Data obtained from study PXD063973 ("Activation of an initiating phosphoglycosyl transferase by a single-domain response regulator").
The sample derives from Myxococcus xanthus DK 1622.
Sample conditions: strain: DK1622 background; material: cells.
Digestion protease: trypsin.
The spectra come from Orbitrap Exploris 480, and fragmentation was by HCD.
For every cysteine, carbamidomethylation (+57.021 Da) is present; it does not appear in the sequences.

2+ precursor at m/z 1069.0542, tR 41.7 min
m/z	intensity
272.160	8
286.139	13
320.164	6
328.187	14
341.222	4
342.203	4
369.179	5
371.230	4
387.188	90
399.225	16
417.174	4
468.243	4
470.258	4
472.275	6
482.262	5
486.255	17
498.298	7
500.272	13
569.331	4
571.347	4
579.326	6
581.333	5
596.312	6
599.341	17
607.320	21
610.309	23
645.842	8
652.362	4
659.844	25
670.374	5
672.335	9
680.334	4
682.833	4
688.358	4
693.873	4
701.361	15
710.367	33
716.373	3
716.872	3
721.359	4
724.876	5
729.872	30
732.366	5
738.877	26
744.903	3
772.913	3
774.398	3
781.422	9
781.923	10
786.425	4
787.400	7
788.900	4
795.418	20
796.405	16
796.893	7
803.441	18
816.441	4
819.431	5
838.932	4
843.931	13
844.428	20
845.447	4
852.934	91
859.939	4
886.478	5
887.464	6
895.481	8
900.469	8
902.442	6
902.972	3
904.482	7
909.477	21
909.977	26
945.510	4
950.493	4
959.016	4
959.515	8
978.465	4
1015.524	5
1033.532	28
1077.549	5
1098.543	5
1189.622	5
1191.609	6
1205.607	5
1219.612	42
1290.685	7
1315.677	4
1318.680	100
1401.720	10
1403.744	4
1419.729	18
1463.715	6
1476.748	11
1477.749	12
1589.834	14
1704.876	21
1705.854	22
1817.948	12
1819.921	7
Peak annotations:
- 272.160: int. TGL
- 286.139: int. GLD
- 320.164: y(3)
- 328.187: int. DLV
- 341.222: b(3)
- 342.203: int. LDL
- 371.230: int. VTGL
- 387.188: int. TGLD
- 399.225: int. GLDL
- 417.174: int. TEW
- 470.258: b(4)
- 579.326: a(5)
- 607.320: b(5)
- 610.309: b(10)^2
- 659.844: b(11)^2
- 701.361: b(12)-H2O^2
- 710.367: b(12)^2
- 729.872: b(13)-H2O^2
- 738.877: b(13)^2
- 795.418: b(14)^2
- 803.441: b(7)
- 819.431: y(8)
- 843.931: b(15)-H2O^2
- 844.428: b(15)-NH3^2
- 852.934: b(15)^2
- 886.478: b(8)-H2O
- 887.464: b(8)-NH3
- 904.482: b(8)
- 909.477: b(16)^2
- 909.977: b(16)^2 M+1
- 950.493: b(17)-NH3^2
- 959.016: b(17)^2
- 959.515: b(17)^2 M+1
- 1015.524: b(9)-H2O
- 1033.532: b(9)
- 1191.609: a(10)
- 1219.612: b(10)
- 1290.685: a(11)
- 1318.680: b(11)
- 1401.720: b(12)-H2O
- 1419.729: b(12)
- 1476.748: b(13)
- 1477.749: b(13) M+1
- 1589.834: b(14)
- 1817.948: b(16)
Peptide call: LQVEHPVTEWVTGLDLVAM, probability 99%
Formula: C97H153N23O29S | Calculated monoisotopic mass: 2136.0925 Da | Intensity explained: 71% | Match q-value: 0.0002 | Species: Myxococcus xanthus | Measured neutral mass: 2136.094 Da